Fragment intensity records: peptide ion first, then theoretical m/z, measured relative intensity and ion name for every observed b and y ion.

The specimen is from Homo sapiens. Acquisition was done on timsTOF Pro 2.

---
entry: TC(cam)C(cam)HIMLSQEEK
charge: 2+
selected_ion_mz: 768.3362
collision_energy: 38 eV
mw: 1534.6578
peaks:
  - mz: 276.155
    intensity: 630
    annotation: "y2"
  - mz: 405.198
    intensity: 563
    annotation: "y3"
  - mz: 559.175
    intensity: 605
    annotation: "b4"
  - mz: 620.289
    intensity: 648
    annotation: "y5"
  - mz: 672.259
    intensity: 848
    annotation: "b5"
  - mz: 733.373
    intensity: 545
    annotation: "y6"
  - mz: 803.300
    intensity: 400
    annotation: "b6"
  - mz: 864.413
    intensity: 176
    annotation: "y7"
  - mz: 916.384
    intensity: 248
    annotation: "b7"
  - mz: 977.497
    intensity: 999
    annotation: "y8"
  - mz: 1003.416
    intensity: 412
    annotation: "b8"
  - mz: 1114.556
    intensity: 327
    annotation: "y9"
  - mz: 1260.517
    intensity: 388
    annotation: "b10"
  - mz: 1274.587
    intensity: 345
    annotation: "y10"

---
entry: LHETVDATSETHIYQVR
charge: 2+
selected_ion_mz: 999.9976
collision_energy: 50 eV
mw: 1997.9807
peaks:
  - mz: 380.193
    intensity: 943
    annotation: "b3"
  - mz: 402.246
    intensity: 358
    annotation: "y3"
  - mz: 481.241
    intensity: 555
    annotation: "b4"
  - mz: 565.309
    intensity: 339
    annotation: "y4"
  - mz: 580.309
    intensity: 839
    annotation: "b5"
  - mz: 695.336
    intensity: 530
    annotation: "b6"
  - mz: 766.373
    intensity: 389
    annotation: "b7"
  - mz: 815.452
    intensity: 481
    annotation: "y6"
  - mz: 867.421
    intensity: 746
    annotation: "b8"
  - mz: 916.500
    intensity: 512
    annotation: "y7"
  - mz: 1132.575
    intensity: 999
    annotation: "y9"
  - mz: 1304.659
    intensity: 259
    annotation: "y11"
  - mz: 1518.755
    intensity: 339
    annotation: "y13"

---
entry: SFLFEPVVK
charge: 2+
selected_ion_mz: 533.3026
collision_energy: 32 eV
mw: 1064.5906
peaks:
  - mz: 345.250
    intensity: 462
    annotation: "y3"
  - mz: 348.192
    intensity: 749
    annotation: "b3"
  - mz: 442.302
    intensity: 999
    annotation: "y4"
  - mz: 571.345
    intensity: 500
    annotation: "y5"
  - mz: 718.413
    intensity: 809
    annotation: "y6"
  - mz: 831.497
    intensity: 757
    annotation: "y7"
  - mz: 978.566
    intensity: 220
    annotation: "y8"

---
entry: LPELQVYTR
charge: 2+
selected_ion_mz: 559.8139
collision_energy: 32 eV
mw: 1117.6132
peaks:
  - mz: 340.187
    intensity: 559
    annotation: "b3"
  - mz: 439.230
    intensity: 577
    annotation: "y3"
  - mz: 453.271
    intensity: 685
    annotation: "b4"
  - mz: 538.298
    intensity: 320
    annotation: "y4"
  - mz: 666.357
    intensity: 725
    annotation: "y5"
  - mz: 779.441
    intensity: 999
    annotation: "y6"
  - mz: 908.484
    intensity: 993
    annotation: "y7"
  - mz: 1005.536
    intensity: 417
    annotation: "y8"

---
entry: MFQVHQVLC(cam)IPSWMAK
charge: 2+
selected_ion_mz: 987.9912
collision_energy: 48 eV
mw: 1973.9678
peaks:
  - mz: 349.190
    intensity: 707
    annotation: "y3"
  - mz: 407.175
    intensity: 698
    annotation: "b3"
  - mz: 506.243
    intensity: 848
    annotation: "b4"
  - mz: 719.354
    intensity: 990
    annotation: "y6"
  - mz: 832.439
    intensity: 999
    annotation: "y7"
  - mz: 870.429
    intensity: 349
    annotation: "b7"
  - mz: 992.469
    intensity: 594
    annotation: "y8"
  - mz: 1204.622
    intensity: 782
    annotation: "y10"
  - mz: 1256.628
    intensity: 471
    annotation: "b10"
  - mz: 1332.680
    intensity: 631
    annotation: "y11"